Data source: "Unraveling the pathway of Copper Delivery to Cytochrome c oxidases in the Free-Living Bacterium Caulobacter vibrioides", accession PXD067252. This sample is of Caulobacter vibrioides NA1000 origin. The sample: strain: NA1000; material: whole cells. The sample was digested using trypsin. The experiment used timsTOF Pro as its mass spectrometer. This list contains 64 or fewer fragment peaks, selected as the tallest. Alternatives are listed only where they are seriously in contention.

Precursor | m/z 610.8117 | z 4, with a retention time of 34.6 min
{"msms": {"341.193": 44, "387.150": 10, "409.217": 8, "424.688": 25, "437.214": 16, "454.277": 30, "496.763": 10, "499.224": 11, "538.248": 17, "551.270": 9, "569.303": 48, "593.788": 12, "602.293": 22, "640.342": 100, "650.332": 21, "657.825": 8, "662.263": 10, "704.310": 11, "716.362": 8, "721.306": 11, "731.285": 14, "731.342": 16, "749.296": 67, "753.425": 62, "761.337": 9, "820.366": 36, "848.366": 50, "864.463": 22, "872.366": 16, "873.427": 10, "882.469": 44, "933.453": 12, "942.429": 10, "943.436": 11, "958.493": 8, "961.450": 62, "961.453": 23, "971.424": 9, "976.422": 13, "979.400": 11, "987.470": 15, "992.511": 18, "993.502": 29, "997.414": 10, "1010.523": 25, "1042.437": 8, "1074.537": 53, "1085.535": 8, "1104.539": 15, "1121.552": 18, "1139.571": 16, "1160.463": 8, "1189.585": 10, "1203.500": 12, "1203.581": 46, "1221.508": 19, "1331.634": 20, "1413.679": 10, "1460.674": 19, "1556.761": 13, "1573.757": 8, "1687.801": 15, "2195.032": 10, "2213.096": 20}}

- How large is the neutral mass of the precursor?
  2439.218 Da, from (m/z − 1.00728) × 4.

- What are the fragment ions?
  341.193 -> y_3 +HGK, 454.277 -> y_4 +L, 569.303 -> y_5 +D, 640.342 -> y_6 +A, 753.425 -> y_7 +L, 882.469 -> y_8 +E, 1010.523 -> y_9 +Q, 1139.571 -> y_10 +E, 2213.096 -> y_20, 976.422 -> b_9, 538.248 -> b_10++ +V, 1687.801 -> b_15, 864.463 -> y_8-H2O, 992.511 -> y_9-H2O, 993.502 -> y_9-NH3, 496.763 -> y_9-H2O++, 1121.552 -> y_10-H2O, 1413.679 -> b_13-NH3, 387.150 -> int(EQE), 437.214 -> int(ADLH)

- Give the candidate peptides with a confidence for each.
  NISGTNHDHVLLEQELADLHGK 99%

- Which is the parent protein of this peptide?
  5-aminolevulinate synthase (CCNA_01417, A0A0H3C6H4), residues 85 to 106.

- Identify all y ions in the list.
  y3, y4, y5, y6, y7, y8, y9, y10 and y20.